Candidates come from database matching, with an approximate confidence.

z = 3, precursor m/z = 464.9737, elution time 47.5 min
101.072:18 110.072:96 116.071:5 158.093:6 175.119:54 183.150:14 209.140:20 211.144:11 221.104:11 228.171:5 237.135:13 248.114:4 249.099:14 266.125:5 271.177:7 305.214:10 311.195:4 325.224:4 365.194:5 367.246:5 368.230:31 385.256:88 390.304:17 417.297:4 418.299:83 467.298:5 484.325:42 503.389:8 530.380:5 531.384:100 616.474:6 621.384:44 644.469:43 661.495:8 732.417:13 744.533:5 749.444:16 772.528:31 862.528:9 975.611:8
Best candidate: (+304.21)-LLLQHVPLR
Assignment confidence: very high
Explained intensity: 93%
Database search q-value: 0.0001
From protein: Testis-expressed protein 10 (Tex10, Q3URQ0)
Location: 865-873
Residues the ladder does not order: P7-L8
Ions assigned: b2 531.38 | immonium H 110.07 | y3 385.26 | b1 418.30 | y1 175.12 | y5 621.38 | b3 644.47 | y4 484.33 | y3-17 368.23 | b4 772.53 | int(HV-28) 209.14 | immonium Q 101.07 | a1 390.30 | y6 749.44 | int(PL-28) 183.15 | int(HV) 237.14 | y6-17 732.42 | int(PL) 211.14 | intact tag 305.21 | y7 862.53 | a2 503.39 | y8 975.61 | y2-17 271.18 | y1-17 158.09 | a3 616.47 | y3-18 367.25 | a4 744.53 | y4-17 467.30 | int(QHV) 365.19 | int(QH) 266.13 | y5(2+) 311.20

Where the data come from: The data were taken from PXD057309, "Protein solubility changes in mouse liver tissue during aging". Material from Mus musculus was analysed. The sample: run type: fraction series; material: liver; fraction: 15. The peptides result from digestion with trypsin. Acquired on Orbitrap Exploris 480 with HCD.